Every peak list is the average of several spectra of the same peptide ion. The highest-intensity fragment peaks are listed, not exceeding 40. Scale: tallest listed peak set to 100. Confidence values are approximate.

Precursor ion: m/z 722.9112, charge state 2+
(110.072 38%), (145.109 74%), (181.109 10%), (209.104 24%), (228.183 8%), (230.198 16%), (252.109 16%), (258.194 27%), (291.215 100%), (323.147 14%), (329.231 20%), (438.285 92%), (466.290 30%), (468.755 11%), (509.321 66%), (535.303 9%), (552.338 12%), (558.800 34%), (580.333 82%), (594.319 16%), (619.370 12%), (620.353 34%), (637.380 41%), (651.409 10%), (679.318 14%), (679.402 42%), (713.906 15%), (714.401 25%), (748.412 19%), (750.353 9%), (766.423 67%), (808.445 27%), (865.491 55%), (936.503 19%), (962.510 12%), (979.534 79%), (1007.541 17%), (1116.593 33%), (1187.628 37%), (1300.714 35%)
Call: (+144.10)-IAHNVEQAFK(+144.10)
Confidence: 99%
Competing matches: none
Modified residues: an iTRAQ 4-plex tag on the N-terminus and an iTRAQ 4-plex tag on K10
Molecular formula: C60[13C]6H105N17[15N]2O17
Theoretical neutral mass: 1443.8078 Da
Bonds covered: 9 of 9
Stretches of unproven order: none
Ion assignments:
291.22  y1
438.29  y2
509.32  y3
637.38  y4
766.42  y5
865.49  y6
979.53  y7
1116.59  y8
558.80  y8(2+)
1187.63  y9
594.32  y9(2+)
258.19  b1
329.23  b2
466.29  b3
580.33  b4
679.40  b5
808.45  b6
936.50  b7
468.76  b7(2+)
1007.54  b8
619.37  y4-H2O
620.35  y4-NH3
748.41  y5-H2O
962.51  y7-NH3
230.20  a1
552.34  a4
651.41  a5
713.91  p-H2O(2+)
714.40  p-NH3(2+)
181.11  internal AH-CO
209.10  internal AH
252.11  internal HN
323.15  internal AHN
110.07  Imm-H
145.11  intact tag

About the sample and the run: In terms of species, the sample is from Plasmodium falciparum. Peptides were fragmented with HCD.